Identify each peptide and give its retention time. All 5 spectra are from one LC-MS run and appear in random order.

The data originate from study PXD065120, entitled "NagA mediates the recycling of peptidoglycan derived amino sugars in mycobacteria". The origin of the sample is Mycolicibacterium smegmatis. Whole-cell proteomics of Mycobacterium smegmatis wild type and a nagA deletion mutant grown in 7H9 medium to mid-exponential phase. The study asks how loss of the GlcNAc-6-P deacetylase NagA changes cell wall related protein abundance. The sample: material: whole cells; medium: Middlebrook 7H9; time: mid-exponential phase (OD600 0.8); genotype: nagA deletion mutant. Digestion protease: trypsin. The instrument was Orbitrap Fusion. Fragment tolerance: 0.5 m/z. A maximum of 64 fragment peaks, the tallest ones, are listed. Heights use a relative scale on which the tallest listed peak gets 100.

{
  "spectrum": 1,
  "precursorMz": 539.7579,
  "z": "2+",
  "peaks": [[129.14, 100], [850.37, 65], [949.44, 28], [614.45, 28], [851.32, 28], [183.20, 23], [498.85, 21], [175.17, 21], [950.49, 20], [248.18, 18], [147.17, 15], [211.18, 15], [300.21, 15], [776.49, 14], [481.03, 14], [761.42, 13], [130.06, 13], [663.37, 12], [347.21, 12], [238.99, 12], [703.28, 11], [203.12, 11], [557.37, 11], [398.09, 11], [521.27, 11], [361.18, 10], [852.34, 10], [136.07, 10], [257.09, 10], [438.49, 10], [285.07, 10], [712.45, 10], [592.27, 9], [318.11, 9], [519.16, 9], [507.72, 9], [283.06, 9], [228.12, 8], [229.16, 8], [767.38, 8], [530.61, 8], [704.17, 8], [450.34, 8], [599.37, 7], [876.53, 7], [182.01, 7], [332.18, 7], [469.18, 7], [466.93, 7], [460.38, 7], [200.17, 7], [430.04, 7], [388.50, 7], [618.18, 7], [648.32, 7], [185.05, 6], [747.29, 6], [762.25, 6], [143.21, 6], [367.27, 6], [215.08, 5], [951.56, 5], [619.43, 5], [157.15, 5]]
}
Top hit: DSDM[Oxidation]GPLVTK
Reliability: 0.99
Peak labels: 129.14 = y1-H2O, 147.17 = y1, 175.17 = a2, 185.05 = b2-H2O, 203.12 = b2, 248.18 = y2, 318.11 = b3, 347.21 = y3, 460.38 = y4, 557.37 = y5, 614.45 = y6, 761.42 = y7, 762.25 = y7 iso1, 876.53 = y8
Retention time: 27.1 min

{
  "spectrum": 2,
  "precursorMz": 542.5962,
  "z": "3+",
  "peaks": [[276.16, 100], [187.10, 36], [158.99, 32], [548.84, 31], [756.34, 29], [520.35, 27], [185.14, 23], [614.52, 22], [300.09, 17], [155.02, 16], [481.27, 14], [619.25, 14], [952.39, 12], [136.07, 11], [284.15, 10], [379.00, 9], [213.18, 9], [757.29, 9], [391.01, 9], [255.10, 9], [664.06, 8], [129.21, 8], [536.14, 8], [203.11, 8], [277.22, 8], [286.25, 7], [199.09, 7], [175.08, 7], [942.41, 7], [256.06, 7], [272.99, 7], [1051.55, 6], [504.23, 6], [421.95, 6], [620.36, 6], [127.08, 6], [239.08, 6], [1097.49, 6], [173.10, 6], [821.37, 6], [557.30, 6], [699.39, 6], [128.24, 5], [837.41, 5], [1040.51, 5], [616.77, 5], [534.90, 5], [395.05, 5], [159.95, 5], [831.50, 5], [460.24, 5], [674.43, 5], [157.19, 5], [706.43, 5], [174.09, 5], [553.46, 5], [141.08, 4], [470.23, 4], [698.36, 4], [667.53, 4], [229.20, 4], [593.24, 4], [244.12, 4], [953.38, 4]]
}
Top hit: DALVMGPWHDIDTR
Reliability: 0.99
Peak labels: 175.08 = y1, 187.10 = b2, 276.16 = y2, 300.09 = b3, 379.00 = y6++, 391.01 = y3, 520.35 = y8++, 548.84 = y9++, 614.52 = y10++, 619.25 = y5, 620.36 = y5 iso1, 664.06 = y11++, 756.34 = y6, 757.29 = y6 iso1, 942.41 = y7
Retention time: 73.7 min

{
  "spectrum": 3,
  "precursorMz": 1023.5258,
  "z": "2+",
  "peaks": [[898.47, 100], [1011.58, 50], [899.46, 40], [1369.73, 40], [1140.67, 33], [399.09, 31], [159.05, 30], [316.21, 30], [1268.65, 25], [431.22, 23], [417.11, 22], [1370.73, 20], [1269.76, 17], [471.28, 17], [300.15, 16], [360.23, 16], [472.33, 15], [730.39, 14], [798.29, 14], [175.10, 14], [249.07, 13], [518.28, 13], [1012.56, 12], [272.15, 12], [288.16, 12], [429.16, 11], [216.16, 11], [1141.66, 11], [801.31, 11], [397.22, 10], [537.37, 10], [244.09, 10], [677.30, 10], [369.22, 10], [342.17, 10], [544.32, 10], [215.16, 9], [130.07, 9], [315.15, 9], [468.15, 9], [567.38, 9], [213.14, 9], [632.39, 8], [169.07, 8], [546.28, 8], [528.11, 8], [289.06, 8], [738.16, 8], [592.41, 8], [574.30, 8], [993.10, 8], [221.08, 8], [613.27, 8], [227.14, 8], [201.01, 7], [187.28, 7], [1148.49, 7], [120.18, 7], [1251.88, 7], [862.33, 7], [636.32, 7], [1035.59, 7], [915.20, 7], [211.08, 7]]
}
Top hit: WETFLTQELPAWLAANR
Reliability: 0.99
Peak labels: 120.18 = Imm-F, 175.10 = y1, 272.15 = y2-NH3, 288.16 = a2, 316.21 = b2, 342.17 = y3-H2O, 360.23 = y3, 399.09 = b3-H2O, 417.11 = b3, 431.22 = y4, 544.32 = y5, 546.28 = b4-H2O, 677.30 = b5, 730.39 = y6, 801.31 = y7, 898.47 = y8, 899.46 = y8 iso1, 1011.58 = y9, 1012.56 = y9 iso1, 1035.59 = b8, 1140.67 = y10, 1141.66 = y10 iso1, 1148.49 = b9, 1268.65 = y11, 1269.76 = y11 iso1, 1369.73 = y12, 1370.73 = y12 iso1
Retention time: 107.0 min

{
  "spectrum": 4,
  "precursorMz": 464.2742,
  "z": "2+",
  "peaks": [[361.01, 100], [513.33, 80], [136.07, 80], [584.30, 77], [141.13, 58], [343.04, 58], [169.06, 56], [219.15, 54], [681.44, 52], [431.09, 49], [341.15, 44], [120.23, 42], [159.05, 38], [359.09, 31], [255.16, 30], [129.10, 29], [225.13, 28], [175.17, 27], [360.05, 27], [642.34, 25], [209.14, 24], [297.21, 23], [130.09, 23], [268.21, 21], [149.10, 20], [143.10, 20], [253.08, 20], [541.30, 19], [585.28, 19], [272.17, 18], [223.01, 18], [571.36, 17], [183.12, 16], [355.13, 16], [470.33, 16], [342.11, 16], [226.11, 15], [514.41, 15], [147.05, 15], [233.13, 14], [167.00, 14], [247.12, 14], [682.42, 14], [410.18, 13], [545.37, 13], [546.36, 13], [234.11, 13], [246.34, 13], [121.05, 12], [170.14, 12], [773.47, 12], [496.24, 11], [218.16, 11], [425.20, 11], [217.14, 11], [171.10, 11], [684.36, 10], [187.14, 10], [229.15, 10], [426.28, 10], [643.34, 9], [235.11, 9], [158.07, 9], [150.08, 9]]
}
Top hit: FVPAGAIPR
Reliability: 0.98
Peak labels: 158.07 = y1-NH3, 175.17 = y1, 219.15 = a2, 229.15 = b2-H2O, 247.12 = b2, 255.16 = y2-NH3, 272.17 = y2, 341.15 = y7++, 513.33 = y5, 514.41 = y5 iso1, 584.30 = y6, 585.28 = y6 iso1, 681.44 = y7, 682.42 = y7 iso1
Retention time: 39.8 min

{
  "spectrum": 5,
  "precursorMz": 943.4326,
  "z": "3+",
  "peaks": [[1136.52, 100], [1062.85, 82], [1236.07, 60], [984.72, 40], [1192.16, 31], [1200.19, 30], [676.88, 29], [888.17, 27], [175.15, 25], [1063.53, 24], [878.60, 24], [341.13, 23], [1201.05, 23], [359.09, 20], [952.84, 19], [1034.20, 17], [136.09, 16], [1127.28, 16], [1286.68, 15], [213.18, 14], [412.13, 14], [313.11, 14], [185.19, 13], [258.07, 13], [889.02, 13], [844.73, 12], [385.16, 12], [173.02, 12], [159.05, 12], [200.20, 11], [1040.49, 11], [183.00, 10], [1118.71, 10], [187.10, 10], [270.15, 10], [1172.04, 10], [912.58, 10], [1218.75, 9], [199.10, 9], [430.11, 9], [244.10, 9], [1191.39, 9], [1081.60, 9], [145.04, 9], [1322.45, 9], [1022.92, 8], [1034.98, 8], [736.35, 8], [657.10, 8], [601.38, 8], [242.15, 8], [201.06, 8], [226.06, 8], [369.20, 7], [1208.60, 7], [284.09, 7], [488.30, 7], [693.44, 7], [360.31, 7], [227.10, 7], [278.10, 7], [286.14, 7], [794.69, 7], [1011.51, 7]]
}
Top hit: ADATAQFGYESGYDRDTMLTLFAER
Reliability: 0.99
Peak labels: 136.09 = Imm-Y, 159.05 = a2, 175.15 = y1, 187.10 = b2, 258.07 = b3, 286.14 = y2-H2O, 341.13 = b4-H2O, 359.09 = b4, 369.20 = y6++, 412.13 = b5-H2O, 430.11 = b5, 676.88 = y11++, 736.35 = y6, 844.73 = y14++, 888.17 = y15++, 952.84 = y16++, 1034.20 = y17++, 1062.85 = y18++, 1063.53 = y9-H2O, 1081.60 = y9, 1200.19 = y20++, 1218.75 = b22-H2O++
Retention time: 97.5 min